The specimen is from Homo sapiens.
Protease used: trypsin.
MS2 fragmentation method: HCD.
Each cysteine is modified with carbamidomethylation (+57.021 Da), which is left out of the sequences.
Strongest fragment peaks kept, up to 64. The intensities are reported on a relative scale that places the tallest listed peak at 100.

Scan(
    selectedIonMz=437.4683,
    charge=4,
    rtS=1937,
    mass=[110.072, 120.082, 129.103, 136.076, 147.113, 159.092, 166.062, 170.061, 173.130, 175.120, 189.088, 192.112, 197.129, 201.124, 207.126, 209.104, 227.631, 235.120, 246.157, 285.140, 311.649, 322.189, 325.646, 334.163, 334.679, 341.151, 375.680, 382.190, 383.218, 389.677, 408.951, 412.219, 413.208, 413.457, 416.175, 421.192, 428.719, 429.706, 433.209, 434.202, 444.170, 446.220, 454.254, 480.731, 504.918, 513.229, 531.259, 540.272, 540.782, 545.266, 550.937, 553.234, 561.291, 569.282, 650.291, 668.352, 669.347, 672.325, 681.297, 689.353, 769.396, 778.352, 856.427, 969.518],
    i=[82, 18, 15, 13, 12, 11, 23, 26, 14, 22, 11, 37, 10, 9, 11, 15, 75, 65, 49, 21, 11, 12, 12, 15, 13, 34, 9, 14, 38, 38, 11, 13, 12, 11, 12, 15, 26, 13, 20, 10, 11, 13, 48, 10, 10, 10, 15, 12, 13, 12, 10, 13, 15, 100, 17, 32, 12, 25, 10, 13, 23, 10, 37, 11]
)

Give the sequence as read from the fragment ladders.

Precursor m/z 437.4683, charge 4+, neutral mass 1745.844 Da.

Stepping through the y ions from the C-terminus, beginning from water plus a proton (19.018):
y1 175.120: +156.102 = R
y2 246.157: +71.037 = A
y3 383.218: +137.061 = H
y4 454.254: +71.036 = A
y5 569.282: +115.028 = D
y6 668.352: +99.070 = V
y7 769.396: +101.044 = T
y8 856.427: +87.031 = S
y9 969.518: +113.091 = L/I
Subtract the last y ion from the whole peptide (MH+): 777.33 = a gap, left open

From the N-terminus, the b series, with one proton (1.007) as its origin:
b2 235.120: +234.113 = a gap that may be A + Y, or F + S, or H + P (this step gives no order)
b3 382.190: +147.070 = F
b4 513.229: +131.039 = M
b5 650.291: +137.062 = H
b6 778.352: +128.061 = Q

Putting the steps together: <234.113>FMHQLSTVDAHAR. This is not a full sequence. Any L could be I.

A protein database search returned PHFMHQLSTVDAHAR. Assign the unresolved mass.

234.113: PH, 234.112 by calculation
The peptide's calculated mass is 1745.842 Da.

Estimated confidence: firm, 99%
Matched peaks: 569.282 is y5+; 110.072 is imm H; 227.631 is y4++; 235.120 is b2+; 246.157 is y2+; 454.254 is y4+; 389.677 is b6++; 383.218 is y3+; 192.112 is y3++; 856.427 is y8+; 668.352 is y6+; 428.719 is y8++; 769.396 is y7+; 175.120 is y1+; 285.140 is y5++; 433.209 is p-NH3++++; 120.082 is imm F; 650.291 is b5+; 531.259 is b9-H2O++; 209.104 is int(AH); 382.190 is b3+; 173.130 is int(LS-CO); 334.679 is y6++; 412.219 is y11+++; 540.782 is y10-NH3++; 553.234 is int(HFMH); 446.220 is b7++; 416.175 is int(HFM); 413.208 is y14++++; 325.646 is b5++; 207.126 is a2+; 413.457 is y14++++ isotope; 189.088 is int(ST); 969.518 is y9+; 480.731 is b8-H2O++; 504.918 is y13+++; 513.229 is b4+; 778.352 is b6+; 201.124 is int(LS)